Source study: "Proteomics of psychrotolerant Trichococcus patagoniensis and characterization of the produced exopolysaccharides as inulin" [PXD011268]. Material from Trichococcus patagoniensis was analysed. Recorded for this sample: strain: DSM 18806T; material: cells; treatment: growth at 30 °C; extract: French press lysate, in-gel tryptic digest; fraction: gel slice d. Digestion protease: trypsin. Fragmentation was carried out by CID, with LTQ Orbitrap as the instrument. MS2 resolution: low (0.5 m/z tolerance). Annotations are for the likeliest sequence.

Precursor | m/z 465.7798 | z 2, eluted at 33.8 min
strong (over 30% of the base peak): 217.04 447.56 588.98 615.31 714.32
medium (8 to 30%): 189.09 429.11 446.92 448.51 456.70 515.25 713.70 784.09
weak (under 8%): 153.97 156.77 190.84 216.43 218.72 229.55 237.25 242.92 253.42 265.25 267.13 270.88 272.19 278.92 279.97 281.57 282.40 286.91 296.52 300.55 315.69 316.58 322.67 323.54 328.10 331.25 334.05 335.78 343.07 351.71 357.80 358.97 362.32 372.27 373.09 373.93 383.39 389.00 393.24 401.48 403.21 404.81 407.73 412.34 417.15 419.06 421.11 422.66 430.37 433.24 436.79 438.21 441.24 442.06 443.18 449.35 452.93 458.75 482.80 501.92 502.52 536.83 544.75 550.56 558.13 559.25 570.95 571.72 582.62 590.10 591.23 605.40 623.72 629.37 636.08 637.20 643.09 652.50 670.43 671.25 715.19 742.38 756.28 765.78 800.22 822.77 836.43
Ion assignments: 714.32 -> y6 | 615.31 -> y5 | 217.04 -> b2 | 456.70 -> precursor-H2O++ | 189.09 -> a2 | 429.11 -> b4 | 558.13 -> b5 | 373.09 -> y3 | 715.19 -> y6 13C | 373.93 -> y3 13C
Putative peptide: SEVLELIK
Reliability: 99%
Theoretical neutral mass: 929.5433 Da; Share of listed intensity explained: 34%; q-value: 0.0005; Precursor neutral mass: 929.545 Da